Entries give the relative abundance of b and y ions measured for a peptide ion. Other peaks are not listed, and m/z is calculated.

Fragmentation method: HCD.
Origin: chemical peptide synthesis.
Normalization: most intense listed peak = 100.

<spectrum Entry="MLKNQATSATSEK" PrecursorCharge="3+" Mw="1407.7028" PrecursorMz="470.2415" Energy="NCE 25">
<mz>464.235 622.304 723.352 639.338 582.796 535.272 343.686 245.132 615.328 686.365 394.210 308.168 362.180 363.187 794.389 1036.491 147.113 311.656 276.155 437.726 487.270 787.413 922.448</mz>
<int>100 72 71 70 62 23 18 14 10 10 9 8 8 8 8 6 4 3 2 2 2 2 1</int>
<label>"y4" "y6" "y7" "y12++" "y11++" "y5" "b6++" "b2" "b5" "b6" "b7++" "b5++" "y7++" "y3" "y8" "y10" "y1" "y6++" "y2" "b8++" "b4" "b7" "y9"</label>
</spectrum>

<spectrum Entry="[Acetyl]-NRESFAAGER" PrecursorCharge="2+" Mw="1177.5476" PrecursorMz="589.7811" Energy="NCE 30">
<mz>175.119 503.257 1004.443 737.358 866.400 313.162 747.342 818.379 650.326 432.220 875.401 361.183 442.204 676.305 511.754 529.237 374.175 304.162 409.693 438.204</mz>
<int>100 56 53 51 46 33 33 33 31 24 22 17 16 15 13 9 5 4 4 2</int>
<label>"y1" "y5" "b9" "y7" "y8" "b2" "b6" "b7" "y6" "y4" "b8" "y3" "b3" "b5" "y9++" "b4" "b6++" "y2" "b7++" "b8++"</label>
</spectrum>

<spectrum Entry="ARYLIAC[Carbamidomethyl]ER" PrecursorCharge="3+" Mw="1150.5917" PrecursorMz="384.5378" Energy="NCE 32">
<mz>535.229 504.293 464.192 391.209 175.119 228.146 304.162 617.377 648.313 232.600 268.118 688.414</mz>
<int>100 85 48 45 29 29 14 14 10 3 2 2</int>
<label>"y4" "b4" "y3" "b3" "y1" "b2" "y2" "b5" "y5" "y3++" "y4++" "b6"</label>
</spectrum>

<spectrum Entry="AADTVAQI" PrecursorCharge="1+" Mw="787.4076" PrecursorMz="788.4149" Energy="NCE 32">
<mz>359.156 458.225 529.262 258.108 260.160 331.198 657.320 143.081</mz>
<int>100 50 26 20 18 9 9 6</int>
<label>"b4" "b5" "b6" "b3" "y2" "y3" "b7" "b2"</label>
</spectrum>

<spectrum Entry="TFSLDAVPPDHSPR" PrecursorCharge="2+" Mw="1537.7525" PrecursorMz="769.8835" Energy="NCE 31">
<mz>805.395 496.263 1090.528 904.464 403.201 975.501 1290.644 249.123 336.155 708.342 175.119 611.290 564.266 635.304 1203.612 272.172 359.204 645.826 734.372</mz>
<int>100 22 12 11 10 10 9 7 5 5 4 4 3 3 3 2 2 2 2</int>
<label>"y7" "y4" "y10" "y8" "y7++" "y9" "y12" "b2" "b3" "y6" "y1" "y5" "b5" "b6" "y11" "y2" "y3" "y12++" "b7"</label>
</spectrum>

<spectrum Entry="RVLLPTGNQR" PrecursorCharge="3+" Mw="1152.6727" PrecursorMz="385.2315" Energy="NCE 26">
<mz>482.345 369.261 474.242 575.290 336.675 672.342 175.119 303.178 256.177 417.220 499.293 680.445</mz>
<int>100 73 34 33 28 24 9 9 6 6 6 1</int>
<label>"b4" "b3" "y4" "y5" "y6++" "y6" "y1" "y2" "b2" "y3" "y9++" "b6"</label>
</spectrum>

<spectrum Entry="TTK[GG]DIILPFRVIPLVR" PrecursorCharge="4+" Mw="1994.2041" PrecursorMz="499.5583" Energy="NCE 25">
<mz>548.853 605.395 786.436 661.937 673.352 484.324 366.238 393.721 242.666 403.933 450.263 500.327 560.267 598.377 699.909 899.520 203.103 337.179</mz>
<int>100 33 22 13 11 7 6 3 2 2 2 2 2 2 2 2 1 1</int>
<label>"y9++" "y10++" "b6" "y11++" "b5" "y4" "y9+++" "b6++" "y4++" "y10+++" "b7++" "y8++" "b4" "y14+++" "b11++" "b7" "b2" "b5++"</label>
</spectrum>

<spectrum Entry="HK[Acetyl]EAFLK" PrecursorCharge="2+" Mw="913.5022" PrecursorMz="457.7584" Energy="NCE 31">
<mz>147.113 655.320 508.251 308.172 260.197 777.451 768.404 607.345 437.214 254.629 407.265 478.302</mz>
<int>100 95 68 51 39 35 24 20 18 8 7 6</int>
<label>"y1" "b5" "b4" "b2" "y2" "y6" "b6" "y5" "b3" "b4++" "y3" "y4"</label>
</spectrum>